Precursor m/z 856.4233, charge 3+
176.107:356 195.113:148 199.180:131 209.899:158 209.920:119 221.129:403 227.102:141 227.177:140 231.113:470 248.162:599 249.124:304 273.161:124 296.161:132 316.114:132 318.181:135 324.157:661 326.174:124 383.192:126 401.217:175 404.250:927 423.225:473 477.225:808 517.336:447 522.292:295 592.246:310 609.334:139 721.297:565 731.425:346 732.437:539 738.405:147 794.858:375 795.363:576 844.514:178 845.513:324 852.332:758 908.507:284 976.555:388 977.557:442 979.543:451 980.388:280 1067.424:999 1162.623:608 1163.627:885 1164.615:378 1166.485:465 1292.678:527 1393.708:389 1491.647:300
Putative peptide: IIEEGPVVAAPPEVVSQMEDAAC(cam)R - secure
Precursor error: +2.9 ppm
Share of listed intensity explained: 46%
Backbone bonds with an ion: 12 of 23
Protein match: Acetyl-coA carboxylase (BN1205_071180, V4YZX5)
Position in protein: 467-490
Taxon: Toxoplasma gondii
Observed mass: 2566.248 Da
Stretches of unproven order: E3-V7, V8-A9, P12-V14, A21-R24
Marked peaks:
176.107 356 ?
195.113 148 ?
199.180 131 a2
209.899 158 ?
209.920 119 ?
221.129 403 ?
227.102 141 ?
227.177 140 b2
231.113 470 ?
248.162 599 ?
249.124 304 ?
273.161 124 ?
296.161 132 ?
316.114 132 int(EEG)
318.181 135 ?
324.157 661 int(PPE)
326.174 124 ?
383.192 126 int(EGPV)
401.217 175 ?
404.250 927 ?
423.225 473 int(PPEV)
477.225 808 y4
517.336 447 ?
522.292 295 int(PPEVV)
592.246 310 y5
609.334 139 ?
721.297 565 y6
731.425 346 ?
732.437 539 ?
738.405 147 b7
794.858 375 y14++
795.363 576 y14++ isotope
844.514 178 ?
845.513 324 ?
852.332 758 y7
908.507 284 b9
976.555 388 ?
977.557 442 ?
979.543 451 b10
980.388 280 y8
1067.424 999 y9
1162.623 608 ?
1163.627 885 ?
1164.615 378 ?
1166.485 465 y10
1292.678 527 ?
1393.708 389 ?
1491.647 300 y13

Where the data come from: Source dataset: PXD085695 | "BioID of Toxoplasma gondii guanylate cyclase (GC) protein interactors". The material is from Toxoplasma gondii RH. Conditions of this sample: strain: RH; material: tachyzoites (purified from human foreskin fibroblasts); treatment: biotin 160 µM; time: 18 h; medium: D10 medium on human foreskin fibroblasts; extract: streptavidin pull-down of biotinylated proteins, on-bead trypsin digest. The enzyme used for digestion was trypsin. Instrument: Q Exactive.